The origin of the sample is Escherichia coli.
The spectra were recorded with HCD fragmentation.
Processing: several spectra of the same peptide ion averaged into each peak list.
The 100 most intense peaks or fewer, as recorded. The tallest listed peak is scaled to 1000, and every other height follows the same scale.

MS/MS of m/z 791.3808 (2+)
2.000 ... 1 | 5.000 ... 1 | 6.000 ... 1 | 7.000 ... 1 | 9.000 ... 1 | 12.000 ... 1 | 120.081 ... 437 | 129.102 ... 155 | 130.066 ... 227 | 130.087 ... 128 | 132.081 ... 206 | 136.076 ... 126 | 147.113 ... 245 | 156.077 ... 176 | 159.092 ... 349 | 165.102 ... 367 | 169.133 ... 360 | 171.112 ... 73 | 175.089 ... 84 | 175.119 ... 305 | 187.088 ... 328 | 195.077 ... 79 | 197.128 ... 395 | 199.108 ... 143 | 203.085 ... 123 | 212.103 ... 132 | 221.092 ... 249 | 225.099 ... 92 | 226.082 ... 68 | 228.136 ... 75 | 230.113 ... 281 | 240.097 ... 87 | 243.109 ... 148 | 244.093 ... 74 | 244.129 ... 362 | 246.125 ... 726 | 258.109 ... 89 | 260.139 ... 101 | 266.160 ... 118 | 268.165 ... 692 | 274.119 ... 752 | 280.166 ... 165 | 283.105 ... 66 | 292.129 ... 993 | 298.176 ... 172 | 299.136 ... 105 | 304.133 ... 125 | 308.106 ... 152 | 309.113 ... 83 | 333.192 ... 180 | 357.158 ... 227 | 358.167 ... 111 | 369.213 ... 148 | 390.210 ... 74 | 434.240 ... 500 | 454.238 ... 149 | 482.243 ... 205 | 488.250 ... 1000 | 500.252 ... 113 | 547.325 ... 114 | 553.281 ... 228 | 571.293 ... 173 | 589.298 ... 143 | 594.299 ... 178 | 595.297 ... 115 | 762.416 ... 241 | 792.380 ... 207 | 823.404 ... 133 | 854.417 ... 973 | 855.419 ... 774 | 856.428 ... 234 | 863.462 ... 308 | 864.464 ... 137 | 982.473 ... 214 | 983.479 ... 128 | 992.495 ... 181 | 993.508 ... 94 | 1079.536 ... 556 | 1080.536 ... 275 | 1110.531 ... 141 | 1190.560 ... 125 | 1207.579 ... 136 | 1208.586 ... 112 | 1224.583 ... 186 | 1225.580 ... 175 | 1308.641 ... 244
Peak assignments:
y1: 147.11
y2: 333.19
y3: 434.24
y4: 547.33
y7: 762.42
y8: 863.46
y9: 992.50
y10: 1079.54
y12: 1308.64
b2: 274.12
y1-H2O: 129.10
y1-NH3: 130.09
y11-NH3: 1190.56
b3-H2O: 357.16
a2: 246.13
immonium W: 159.09
b3-H2O 13C: 358.17
y8 13C: 864.46
y9 13C: 993.51
y10 13C: 1080.54
Peptide candidates:
#1 SWTQSETGSAITWK - secure
Formula: C70H104N18O24; Calculated mass: 1580.7471 Da; Share of listed intensity explained: 29%; Backbone bonds with an ion: 9 of 13; From protein: Iron-sulfur cluster assembly protein SufB (sufB, P77522); Protein positions: 315-328; Taxon: Escherichia coli